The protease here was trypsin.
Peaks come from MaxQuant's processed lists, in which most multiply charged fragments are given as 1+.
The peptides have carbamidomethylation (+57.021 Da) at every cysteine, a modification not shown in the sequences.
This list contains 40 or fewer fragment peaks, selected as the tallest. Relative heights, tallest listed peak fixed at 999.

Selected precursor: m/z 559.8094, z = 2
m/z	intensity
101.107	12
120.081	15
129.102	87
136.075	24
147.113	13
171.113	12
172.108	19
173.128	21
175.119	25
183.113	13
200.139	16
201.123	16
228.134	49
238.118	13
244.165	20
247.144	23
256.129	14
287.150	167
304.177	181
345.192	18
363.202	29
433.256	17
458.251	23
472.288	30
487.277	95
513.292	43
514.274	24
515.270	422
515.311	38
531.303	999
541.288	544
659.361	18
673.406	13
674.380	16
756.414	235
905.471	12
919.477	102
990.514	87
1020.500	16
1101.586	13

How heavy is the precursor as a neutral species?
Computed: 1117.604 Da. Method: (m/z − 1.00728) × 2.

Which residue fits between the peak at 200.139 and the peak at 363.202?
Gap: 163.063 | Match: tyrosine (Y) | Residue mass: 163.063

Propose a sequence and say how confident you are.
KAYPQAWVR, secure, 99%

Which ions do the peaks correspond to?
175.12 = y1 | 531.30 = y4 | 756.41 = y6 | 919.48 = y7 | 990.51 = y8 | 200.14 = b2 | 363.20 = b3 | 513.29 = y4-H2O | 514.27 = y4-NH3 | 183.11 = b2-NH3 | 345.19 = b3-H2O | 101.11 = a1 | 136.08 = Y immonium

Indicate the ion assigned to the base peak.
The ion y4 gives the peak at m/z 531.303; it corresponds to the last 4 residues (AWVR), charge 1+.

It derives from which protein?
Ribulose bisphosphate carboxylase small subunit (Q8SAQ3), residues 51 to 59.

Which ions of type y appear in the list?
y1, y4, y6, y7 and y8.

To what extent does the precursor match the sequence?
Expected m/z 559.8089; deviation +0.9 ppm.